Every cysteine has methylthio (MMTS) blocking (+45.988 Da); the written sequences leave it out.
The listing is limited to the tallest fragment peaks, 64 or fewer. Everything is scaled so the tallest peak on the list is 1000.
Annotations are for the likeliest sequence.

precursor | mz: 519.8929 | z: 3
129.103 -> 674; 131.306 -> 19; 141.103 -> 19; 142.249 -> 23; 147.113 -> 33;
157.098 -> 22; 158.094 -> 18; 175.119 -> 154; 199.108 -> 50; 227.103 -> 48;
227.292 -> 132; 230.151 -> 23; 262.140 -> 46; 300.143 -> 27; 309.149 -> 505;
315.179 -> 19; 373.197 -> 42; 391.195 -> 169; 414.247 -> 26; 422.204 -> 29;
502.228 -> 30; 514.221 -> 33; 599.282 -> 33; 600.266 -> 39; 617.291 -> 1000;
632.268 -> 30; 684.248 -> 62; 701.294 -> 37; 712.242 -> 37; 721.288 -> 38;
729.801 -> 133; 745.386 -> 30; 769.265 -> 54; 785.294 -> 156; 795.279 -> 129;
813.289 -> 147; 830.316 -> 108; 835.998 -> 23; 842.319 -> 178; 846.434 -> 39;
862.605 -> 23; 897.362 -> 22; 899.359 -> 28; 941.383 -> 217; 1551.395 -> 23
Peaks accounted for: y1 at 175.119 | y3 at 391.195 | y5 at 617.291 | y5++ at 309.149 | y6 at 745.386 | y6++ at 373.197 | y7 at 846.434 | y11++ at 701.294 | y12++ at 729.801 | b2 at 157.098 | b4 at 414.247 | b6 at 712.242 | b7 at 813.289 | b8 at 941.383 | y1-NH3 at 158.094 | y4-H2O at 502.228 | y5-H2O at 599.282 | y5-NH3 at 600.266 | y5-H2O++ at 300.143 | y12-NH3++ at 721.288 | b7-H2O at 795.279 | a2 at 129.103 | a3 at 230.151 | a6 at 684.248 | a7 at 785.294 | prec-NH3+++ at 514.221 | PE-CO internal at 199.108 | PE internal at 227.103 | GTR internal at 315.179
Interpretation: VGTRCCTKPESER
Estimated confidence: almost certain
Other candidates: nothing close
Elemental formula: C59H104N20O21S4
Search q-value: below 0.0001
From protein: Albumin (ALB, P02769)
Protein positions: 456-468
Organism: Bos taurus

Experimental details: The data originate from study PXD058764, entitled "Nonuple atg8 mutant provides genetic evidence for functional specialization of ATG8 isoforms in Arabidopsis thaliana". Sampled organism(s): Arabidopsis thaliana. Digestion: trypsin. Which instrument and fragmentation? Orbitrap Exploris 480 and HCD.